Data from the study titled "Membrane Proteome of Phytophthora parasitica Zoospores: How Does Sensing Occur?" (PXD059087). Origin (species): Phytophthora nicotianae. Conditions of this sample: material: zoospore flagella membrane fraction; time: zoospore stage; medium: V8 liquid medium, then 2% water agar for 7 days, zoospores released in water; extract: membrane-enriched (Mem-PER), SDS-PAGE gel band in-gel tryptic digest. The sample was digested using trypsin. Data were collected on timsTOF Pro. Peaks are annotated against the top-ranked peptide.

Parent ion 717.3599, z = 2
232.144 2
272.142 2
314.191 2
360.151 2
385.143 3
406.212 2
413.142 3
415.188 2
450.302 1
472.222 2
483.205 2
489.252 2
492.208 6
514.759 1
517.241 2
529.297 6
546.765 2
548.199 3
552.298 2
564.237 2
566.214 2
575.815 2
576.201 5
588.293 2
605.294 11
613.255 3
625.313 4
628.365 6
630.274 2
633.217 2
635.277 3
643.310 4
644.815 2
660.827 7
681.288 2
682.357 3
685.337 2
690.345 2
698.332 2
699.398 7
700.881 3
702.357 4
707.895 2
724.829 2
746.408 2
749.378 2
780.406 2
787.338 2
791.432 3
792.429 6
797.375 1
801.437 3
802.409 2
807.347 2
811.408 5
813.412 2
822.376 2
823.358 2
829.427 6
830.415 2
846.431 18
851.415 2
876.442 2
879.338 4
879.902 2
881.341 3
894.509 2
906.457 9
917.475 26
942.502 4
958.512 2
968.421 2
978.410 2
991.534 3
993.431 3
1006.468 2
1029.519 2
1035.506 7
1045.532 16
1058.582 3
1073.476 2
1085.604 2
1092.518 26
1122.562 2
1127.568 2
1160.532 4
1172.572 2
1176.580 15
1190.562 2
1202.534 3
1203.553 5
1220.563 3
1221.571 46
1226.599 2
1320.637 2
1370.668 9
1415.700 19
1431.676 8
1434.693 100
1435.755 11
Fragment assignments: 360.151 -> y3-17, 489.252 -> a5, 492.208 -> y4, 514.759 -> y9-17^2+, 517.241 -> b5, 588.293 -> b6, 605.294 -> y5, 660.827 -> y12^2+, 698.332 -> b7-18, 801.437 -> a8, 811.408 -> b8-18, 829.427 -> b8, 846.431 -> y7, 917.475 -> y8, 942.502 -> b9, 1045.532 -> y9, 1172.572 -> b11, 1176.580 -> y10, 1320.637 -> y12
Candidate: LGSMQAQLLDDSR
Posterior probability: 99%
Calculated monoisotopic mass: 1432.6980 Da
Mass error: +5.0 ppm
Matched intensity: 24%
Bond coverage: 8 of 12
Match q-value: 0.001
Measured neutral mass: 1432.705 Da
Residues the ladder does not order: G2-S3, Q7-L8, S12-R13